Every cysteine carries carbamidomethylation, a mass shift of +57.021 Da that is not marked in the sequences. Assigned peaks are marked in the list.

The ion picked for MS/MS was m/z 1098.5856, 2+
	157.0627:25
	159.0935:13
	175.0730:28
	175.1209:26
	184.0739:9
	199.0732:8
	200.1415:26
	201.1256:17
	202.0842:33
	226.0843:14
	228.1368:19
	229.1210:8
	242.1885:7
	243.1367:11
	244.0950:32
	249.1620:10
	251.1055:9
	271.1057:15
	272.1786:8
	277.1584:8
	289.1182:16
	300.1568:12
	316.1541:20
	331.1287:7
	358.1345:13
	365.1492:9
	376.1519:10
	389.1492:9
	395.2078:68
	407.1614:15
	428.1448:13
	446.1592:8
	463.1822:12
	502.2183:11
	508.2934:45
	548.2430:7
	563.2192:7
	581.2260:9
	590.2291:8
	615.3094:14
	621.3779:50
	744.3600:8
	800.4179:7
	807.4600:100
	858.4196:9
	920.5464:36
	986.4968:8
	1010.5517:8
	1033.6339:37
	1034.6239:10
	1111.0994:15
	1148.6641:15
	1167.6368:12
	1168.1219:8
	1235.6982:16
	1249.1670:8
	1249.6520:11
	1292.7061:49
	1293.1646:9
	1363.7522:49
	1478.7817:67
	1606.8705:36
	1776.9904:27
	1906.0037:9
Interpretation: none found
Precursor neutral mass: 2195.157 Da

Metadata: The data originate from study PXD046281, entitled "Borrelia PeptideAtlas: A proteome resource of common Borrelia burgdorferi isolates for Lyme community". The specimen is from Borreliella burgdorferi. The sample: strain: B31; time: stationary phase; method: Q Exactive.